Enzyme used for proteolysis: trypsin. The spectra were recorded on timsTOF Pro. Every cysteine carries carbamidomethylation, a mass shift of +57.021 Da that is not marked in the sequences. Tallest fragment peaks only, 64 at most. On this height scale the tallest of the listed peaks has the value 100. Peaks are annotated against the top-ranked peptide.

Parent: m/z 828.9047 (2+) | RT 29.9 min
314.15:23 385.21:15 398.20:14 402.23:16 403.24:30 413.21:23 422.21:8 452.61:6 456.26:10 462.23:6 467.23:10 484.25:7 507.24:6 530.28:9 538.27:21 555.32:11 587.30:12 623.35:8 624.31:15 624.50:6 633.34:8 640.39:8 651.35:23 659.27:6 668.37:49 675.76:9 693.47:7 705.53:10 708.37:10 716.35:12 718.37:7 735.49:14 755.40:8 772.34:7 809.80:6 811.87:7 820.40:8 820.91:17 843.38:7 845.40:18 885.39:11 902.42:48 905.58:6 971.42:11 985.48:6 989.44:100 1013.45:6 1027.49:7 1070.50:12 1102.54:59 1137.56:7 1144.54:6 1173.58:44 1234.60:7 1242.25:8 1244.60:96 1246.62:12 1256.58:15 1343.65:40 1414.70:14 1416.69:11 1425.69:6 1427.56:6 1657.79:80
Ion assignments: 989.44 y10; 1244.60 y13; 1102.54 y11; 668.37 b7; 902.42 y9; 1173.58 y12; 651.35 b7-NH3; 314.15 b3; 413.21 b4; 538.27 b6-NH3; 845.40 y8; 402.23 y4; 385.21 y4-NH3; 1414.70 y15; 1070.50 b11; 587.30 y12 2+; 716.35 y7; 885.39 y9-NH3; 456.26 a5; 467.23 b5-NH3; 820.40 precursor-NH3 2+; 755.40 b8; 484.25 b5
Likeliest peptide: NQAVAALSGEEGQPSAK 99%
PTMs: none; Elemental formula: C68H113N21O27; Monoisotopic mass: 1655.8115 Da; Error: -10.0 ppm; Share of listed intensity explained: 57%; Cleavages seen: 11 of 16; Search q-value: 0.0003; Residues whose order the peaks leave open: N1-Q2, G12-Q13, P14-K17